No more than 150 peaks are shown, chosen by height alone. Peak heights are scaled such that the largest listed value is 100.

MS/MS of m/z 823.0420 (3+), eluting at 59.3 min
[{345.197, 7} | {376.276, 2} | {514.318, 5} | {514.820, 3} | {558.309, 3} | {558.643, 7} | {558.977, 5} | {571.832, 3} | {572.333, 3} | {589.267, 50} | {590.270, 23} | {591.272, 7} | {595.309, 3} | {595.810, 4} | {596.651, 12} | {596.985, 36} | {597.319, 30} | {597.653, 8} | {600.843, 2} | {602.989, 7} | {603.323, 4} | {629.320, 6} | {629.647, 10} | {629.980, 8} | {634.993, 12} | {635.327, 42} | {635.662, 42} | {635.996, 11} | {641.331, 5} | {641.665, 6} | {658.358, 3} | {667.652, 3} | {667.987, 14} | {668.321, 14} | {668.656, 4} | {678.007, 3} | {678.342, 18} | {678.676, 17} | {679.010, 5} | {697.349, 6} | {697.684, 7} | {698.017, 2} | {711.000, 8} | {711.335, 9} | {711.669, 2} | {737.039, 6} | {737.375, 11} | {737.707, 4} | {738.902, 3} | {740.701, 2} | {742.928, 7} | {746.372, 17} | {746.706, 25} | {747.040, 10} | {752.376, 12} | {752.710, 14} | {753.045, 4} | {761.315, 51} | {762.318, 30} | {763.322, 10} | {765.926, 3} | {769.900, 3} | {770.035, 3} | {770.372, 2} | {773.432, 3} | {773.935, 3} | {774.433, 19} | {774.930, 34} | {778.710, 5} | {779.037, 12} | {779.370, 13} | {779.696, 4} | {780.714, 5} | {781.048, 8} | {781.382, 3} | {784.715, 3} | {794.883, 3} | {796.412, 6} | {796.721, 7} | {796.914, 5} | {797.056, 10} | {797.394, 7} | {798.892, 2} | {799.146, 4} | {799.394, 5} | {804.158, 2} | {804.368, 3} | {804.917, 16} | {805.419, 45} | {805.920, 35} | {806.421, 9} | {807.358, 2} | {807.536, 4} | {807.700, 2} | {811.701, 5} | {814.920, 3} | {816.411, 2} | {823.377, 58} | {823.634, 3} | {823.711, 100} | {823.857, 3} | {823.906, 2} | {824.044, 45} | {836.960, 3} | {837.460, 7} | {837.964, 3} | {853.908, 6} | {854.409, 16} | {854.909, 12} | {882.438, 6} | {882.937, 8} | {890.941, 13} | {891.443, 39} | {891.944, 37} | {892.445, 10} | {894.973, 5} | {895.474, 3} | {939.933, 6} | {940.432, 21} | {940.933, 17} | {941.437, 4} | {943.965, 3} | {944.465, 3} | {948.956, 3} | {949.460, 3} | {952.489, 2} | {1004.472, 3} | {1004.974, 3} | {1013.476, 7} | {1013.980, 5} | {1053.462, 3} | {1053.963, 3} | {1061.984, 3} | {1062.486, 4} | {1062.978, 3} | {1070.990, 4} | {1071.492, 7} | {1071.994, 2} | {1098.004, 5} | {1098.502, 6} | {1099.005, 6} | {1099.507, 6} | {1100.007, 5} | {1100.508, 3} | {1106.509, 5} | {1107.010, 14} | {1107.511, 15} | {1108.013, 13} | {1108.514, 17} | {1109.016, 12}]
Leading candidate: (+229.16)-DEDGDAK(+229.16)K(+229.16)GS(+79.97)DDEGFD (confidence 0.90)
Elemental formula: C91[13C]12H159N21[15N]3O43P
Bond coverage: 5 of 15
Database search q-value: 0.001
Source protein: KS1 protein (PF3D7_1441100, Q8IL59)
Protein positions: 212-227
Species: Plasmodium falciparum
Measured neutral mass: 2466.104 Da
Order not shown by the fragments: E2-D3, G4-D5, A6-K7, G9-D16
Fragment matches: 345.20 = b1, 589.27 = b3, 590.27 = b3 13C, 591.27 = b3 13C2, 595.31 = b7^2, 595.81 = b7^2 13C, 761.32 = b5, 762.32 = b5 13C, 763.32 = b5 13C2, 773.94 = b8^2, 804.92 = y11-98^2, 836.96 = b10-98^2, 853.91 = y11^2, 890.94 = y13-98^2, 939.93 = y13^2

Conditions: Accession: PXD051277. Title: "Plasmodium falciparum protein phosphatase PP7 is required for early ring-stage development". The sample was prepared from Plasmodium falciparum 3D7. Sample details: strain: 3D7 DiCre PP7-HA:loxP; material: schizonts (saponin-lysed parasite pellet); medium: RPMI 1640 with Albumax II in human erythrocytes; extract: SMOAC phosphopeptide enrichment, basic reversed-phase fractionation; tmt channels: vehicle (DMSO) vs rapamycin-induced PP7 disruption, 5 each; fraction: fraction 4. The protein sample was treated with trypsin for digestion. Precursors were fragmented using CID; instrument: Orbitrap Eclipse.